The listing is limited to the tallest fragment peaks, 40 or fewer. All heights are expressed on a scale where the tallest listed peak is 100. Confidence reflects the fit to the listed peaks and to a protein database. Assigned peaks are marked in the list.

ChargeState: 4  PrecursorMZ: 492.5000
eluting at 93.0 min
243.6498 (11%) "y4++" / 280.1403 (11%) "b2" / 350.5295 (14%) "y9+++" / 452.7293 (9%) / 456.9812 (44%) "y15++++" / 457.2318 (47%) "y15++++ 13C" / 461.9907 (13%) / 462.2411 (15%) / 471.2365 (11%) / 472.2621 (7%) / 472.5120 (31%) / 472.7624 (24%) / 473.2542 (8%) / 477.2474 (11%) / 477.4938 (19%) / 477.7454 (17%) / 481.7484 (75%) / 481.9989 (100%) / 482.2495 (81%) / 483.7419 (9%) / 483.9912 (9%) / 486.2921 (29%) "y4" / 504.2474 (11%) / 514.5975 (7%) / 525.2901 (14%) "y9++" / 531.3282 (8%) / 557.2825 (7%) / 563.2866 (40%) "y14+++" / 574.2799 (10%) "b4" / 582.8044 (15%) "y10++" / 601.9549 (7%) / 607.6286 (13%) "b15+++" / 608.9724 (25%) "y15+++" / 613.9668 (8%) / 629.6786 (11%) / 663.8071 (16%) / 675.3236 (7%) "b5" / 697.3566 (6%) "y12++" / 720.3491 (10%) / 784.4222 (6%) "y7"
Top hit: (carb)-VHFFTQDHKPSNPLEK 0.80
Neutral mass: 1965.971 Da

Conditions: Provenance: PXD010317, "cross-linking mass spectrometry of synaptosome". The biological source of the sample is Mus musculus. Experimental condition: run type: fraction series; strain: C57BL/6; material: hippocampus; extract: synaptosome fraction; treatment: DSSO cross-linking; fraction: SCX fraction 19. Proteins were proteolysed with trypsin. How were the spectra acquired? On LTQ Orbitrap Elite, using CID.